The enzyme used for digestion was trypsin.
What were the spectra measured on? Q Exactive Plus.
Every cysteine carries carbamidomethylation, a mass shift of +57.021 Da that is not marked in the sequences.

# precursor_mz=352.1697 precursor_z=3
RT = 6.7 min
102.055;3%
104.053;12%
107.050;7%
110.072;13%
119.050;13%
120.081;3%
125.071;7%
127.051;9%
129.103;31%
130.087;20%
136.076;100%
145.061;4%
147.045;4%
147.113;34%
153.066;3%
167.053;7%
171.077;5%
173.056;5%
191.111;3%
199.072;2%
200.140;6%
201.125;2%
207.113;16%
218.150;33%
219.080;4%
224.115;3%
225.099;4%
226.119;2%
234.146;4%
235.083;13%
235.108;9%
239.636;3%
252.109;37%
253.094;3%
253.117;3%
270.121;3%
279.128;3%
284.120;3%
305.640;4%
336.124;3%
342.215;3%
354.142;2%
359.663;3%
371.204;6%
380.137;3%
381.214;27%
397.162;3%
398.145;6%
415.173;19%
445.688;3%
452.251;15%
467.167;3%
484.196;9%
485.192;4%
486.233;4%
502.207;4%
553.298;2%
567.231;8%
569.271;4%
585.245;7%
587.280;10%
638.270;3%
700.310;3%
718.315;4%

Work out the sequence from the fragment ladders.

The precursor m/z of 352.1697 at charge 3+ translates to a neutral mass of 1053.487 Da.

y ions: C-terminus first, starting mass water plus a proton (19.018):
y1 147.113: +128.095 = K
y2 218.150: +71.037 = A
y3 381.214: +163.064 = Y
y4 452.251: +71.037 = A
y5 553.298: +101.047 = T
Beyond the last y ion, up to the whole peptide (MH+): 501.20 = unidentified residues

b series | from N-terminus | start H+ (1.007):
b2 252.109: +251.102 = a gap (could be H + N, in either order)
b3 415.173: +163.064 = Y
b4 502.207: +87.034 = S

Reading, N- to C-terminus: [251.102 Da]YSTAYAK (unresolved stretches are given as masses).

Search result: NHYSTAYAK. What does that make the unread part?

NH weighs 251.102, for the gap of 251.102.
Total: 1053.488 Da calculated, 1053.487 Da from the precursor.

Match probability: 0.99
Assignments: imm. H at 110.072, y1-H2O at 129.103, y1-NH3 at 130.087, imm. Y at 136.076, y1 at 147.113, y3²⁺ at 191.111, y2-H2O at 200.140, y2-NH3 at 201.125, AY-CO internal at 207.113, y2 at 218.150, a2 at 224.115, b2-NH3 at 235.083, AY internal at 235.108, b2 at 252.109, y3 at 381.214, b3-H2O at 397.162, b3-NH3 at 398.145, b3 at 415.173, y4 at 452.251, b4-H2O at 484.196, b4 at 502.207, y5 at 553.298, b5-H2O at 585.245